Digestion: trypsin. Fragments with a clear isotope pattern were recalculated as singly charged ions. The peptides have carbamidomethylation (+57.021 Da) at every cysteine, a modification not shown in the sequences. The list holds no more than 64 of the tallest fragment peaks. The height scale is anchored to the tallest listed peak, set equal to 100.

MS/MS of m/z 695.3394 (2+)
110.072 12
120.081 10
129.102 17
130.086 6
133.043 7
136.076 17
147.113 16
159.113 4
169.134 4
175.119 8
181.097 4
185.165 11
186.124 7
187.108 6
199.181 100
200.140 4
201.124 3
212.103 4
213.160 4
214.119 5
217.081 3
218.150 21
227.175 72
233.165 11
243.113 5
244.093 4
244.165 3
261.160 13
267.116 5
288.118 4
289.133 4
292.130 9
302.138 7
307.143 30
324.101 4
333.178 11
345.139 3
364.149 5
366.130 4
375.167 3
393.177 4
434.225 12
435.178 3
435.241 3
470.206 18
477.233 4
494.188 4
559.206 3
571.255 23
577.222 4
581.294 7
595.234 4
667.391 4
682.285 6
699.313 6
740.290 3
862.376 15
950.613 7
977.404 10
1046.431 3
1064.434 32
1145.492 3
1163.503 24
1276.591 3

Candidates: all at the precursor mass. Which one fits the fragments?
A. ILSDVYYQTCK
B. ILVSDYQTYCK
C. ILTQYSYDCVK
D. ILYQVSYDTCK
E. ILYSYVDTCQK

Answer: B, ILVSDYQTYCK.

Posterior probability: 99%
Assigned peaks:
mz,ion
129.102,y1-H2O
130.086,y1-NH3
133.043,imm C(cam)
136.076,imm Y
147.113,y1
159.113,int. VS-CO
185.165,int. LV-CO
187.108,int. VS
199.181,a2
213.160,int. LV
227.175,b2
289.133,y2-H2O
292.130,int. YQ
307.143,y2
324.101,int. YC
366.130,int. SDY
375.167,int. YQT-H2O
393.177,int. YQT
470.206,y3
494.188,int. SDYQ
571.255,y4
682.285,y5-NH3
699.313,y5
862.376,y6
977.404,y7
1046.431,y8-H2O
1064.434,y8
1145.492,y9-H2O
1163.503,y9
1276.591,y10